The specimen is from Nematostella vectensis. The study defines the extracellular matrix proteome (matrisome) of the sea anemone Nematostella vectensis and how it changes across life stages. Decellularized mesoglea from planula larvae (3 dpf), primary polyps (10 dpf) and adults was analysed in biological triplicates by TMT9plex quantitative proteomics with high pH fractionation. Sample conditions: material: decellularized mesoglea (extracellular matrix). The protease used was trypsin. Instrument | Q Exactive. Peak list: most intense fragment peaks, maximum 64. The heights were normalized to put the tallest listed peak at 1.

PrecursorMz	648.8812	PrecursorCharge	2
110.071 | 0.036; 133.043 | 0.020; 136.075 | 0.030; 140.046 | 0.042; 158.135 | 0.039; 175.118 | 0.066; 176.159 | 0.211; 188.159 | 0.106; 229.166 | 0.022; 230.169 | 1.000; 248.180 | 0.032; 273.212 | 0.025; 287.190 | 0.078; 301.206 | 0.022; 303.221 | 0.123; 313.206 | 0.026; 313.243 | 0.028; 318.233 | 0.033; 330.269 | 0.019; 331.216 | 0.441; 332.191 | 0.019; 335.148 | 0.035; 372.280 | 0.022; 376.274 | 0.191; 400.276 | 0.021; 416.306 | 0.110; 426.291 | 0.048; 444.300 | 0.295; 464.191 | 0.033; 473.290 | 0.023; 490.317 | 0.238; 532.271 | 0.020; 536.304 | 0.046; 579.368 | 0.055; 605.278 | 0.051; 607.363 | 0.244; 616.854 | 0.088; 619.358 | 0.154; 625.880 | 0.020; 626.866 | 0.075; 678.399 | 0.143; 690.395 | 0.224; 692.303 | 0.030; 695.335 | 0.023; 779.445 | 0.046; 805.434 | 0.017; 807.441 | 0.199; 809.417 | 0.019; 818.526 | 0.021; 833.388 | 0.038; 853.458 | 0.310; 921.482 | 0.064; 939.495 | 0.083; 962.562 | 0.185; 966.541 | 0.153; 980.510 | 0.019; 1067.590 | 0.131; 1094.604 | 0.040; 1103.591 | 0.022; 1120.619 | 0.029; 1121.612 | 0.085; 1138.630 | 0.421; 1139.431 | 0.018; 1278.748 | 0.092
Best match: (tmt)-TIYAENK(tmt)
Chance of being right: 99%
Runners-up: n/a
Chemical formula: C53[13C]8H99N11[15N]2O17
Theoretical neutral mass: 1295.7491 Da
Precursor error: -1.0 ppm
Intensity explained: 62%
Bond coverage: 6 of 6
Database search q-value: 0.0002
Taxon: Nematostella vectensis
Precursor neutral mass: 1295.748 Da
Residues the ladder does not order: none
Interpreted peaks: y1 at 376.274, y2 at 490.317, y3 at 619.358, y4 at 690.395, y5 at 853.458, y6 at 966.541, b1 at 331.216, b2 at 444.300, b3 at 607.363, b4 at 678.399, b5 at 807.441, b6 at 921.482, y2-NH3 at 473.290, b2-H2O at 426.291, a1 at 303.221, a2 at 416.306, a3 at 579.368, a5 at 779.445, immonium Y at 136.075, cleaved tag at 230.169